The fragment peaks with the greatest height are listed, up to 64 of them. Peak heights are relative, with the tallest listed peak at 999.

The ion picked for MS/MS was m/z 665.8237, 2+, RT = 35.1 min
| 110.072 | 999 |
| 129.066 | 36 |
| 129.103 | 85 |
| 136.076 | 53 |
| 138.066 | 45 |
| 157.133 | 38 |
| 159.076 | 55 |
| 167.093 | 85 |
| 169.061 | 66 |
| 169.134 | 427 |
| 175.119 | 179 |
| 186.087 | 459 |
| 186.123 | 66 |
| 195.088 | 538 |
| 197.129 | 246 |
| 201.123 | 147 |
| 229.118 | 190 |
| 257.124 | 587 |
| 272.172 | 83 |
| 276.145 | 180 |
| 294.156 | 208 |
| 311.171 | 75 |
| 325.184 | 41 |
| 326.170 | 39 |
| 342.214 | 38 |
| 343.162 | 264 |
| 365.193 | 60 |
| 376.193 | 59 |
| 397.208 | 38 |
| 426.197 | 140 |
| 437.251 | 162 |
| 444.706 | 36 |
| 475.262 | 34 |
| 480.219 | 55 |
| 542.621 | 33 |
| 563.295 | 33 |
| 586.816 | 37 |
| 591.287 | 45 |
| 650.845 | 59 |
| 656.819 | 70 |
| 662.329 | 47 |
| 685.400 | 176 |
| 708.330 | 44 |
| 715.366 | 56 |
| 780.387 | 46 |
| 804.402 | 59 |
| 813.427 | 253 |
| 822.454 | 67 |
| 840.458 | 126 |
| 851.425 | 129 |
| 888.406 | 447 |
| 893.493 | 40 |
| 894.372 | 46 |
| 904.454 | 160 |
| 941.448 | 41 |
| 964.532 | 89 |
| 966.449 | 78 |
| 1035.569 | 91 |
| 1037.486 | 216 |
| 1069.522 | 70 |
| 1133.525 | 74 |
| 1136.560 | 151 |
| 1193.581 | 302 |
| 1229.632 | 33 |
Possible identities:
* HGVADADIDVYR, probability 0.99
Modified residues: none
Molecular formula: C57H87N17O20
Calculated monoisotopic mass: 1329.6313 Da
Intensity explained: 42%
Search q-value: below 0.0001
Protein: 6,7-dimethyl-8-ribityllumazine synthase (ribH, Q1D349)
Measured neutral mass: 1329.633 Da
Order not fixed by the main ion series: D7-D9, V10-Y11
Peak labels: 110.07 is H immonium; 136.08 is Y immonium; 167.09 is a2; 175.12 is y1; 195.09 is b2; 276.15 is b3-H2O; 294.16 is b3; 343.16 is int(GVAD); 365.19 is b4; 437.25 is y3; 480.22 is b5; 656.82 is precursor-H2O++; 780.39 is y6; 851.43 is y7; 966.45 is y8; 1037.49 is y9; 1136.56 is y10; 1193.58 is y11

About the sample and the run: This one is from Myxococcus xanthus DK 1622. Experimental condition: strain: DK1622 derivative. Cleavage enzyme: trypsin. The peptides were measured on Q Exactive.